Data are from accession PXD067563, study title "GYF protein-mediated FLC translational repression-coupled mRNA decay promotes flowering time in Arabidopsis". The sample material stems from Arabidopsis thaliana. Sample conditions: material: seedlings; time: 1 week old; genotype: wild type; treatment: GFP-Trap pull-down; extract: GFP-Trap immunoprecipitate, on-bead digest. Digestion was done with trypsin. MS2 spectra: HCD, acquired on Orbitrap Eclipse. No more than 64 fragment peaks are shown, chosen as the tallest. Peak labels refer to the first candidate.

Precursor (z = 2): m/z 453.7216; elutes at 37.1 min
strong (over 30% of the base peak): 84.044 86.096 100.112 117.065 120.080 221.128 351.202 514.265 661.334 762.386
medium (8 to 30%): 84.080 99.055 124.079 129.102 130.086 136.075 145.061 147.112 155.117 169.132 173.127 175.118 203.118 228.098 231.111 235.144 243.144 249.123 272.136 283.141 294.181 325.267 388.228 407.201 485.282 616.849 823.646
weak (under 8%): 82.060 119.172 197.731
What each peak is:
- y1 +K, 147.112
- y2 +F, 294.181
- y3 +G, 351.202
- y4 +Y, 514.265
- y5 +F, 661.334
- y6 +T, 762.386
- b2 +GS, 145.061
- y1-H2O, 129.102
- y1-NH3, 130.086
- y4-NH3 2+, 249.123
- b3-H2O, 228.098
- a2, 117.065
- immonium K-NH3, 84.080
- immonium F, 120.080
- immonium Y, 136.075
Putative peptide: GSTFYGFK
Estimated confidence: 99%
Modifications: none
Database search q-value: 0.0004
Observed mass: 905.429 Da
Residues the ladder does not order: G1-S2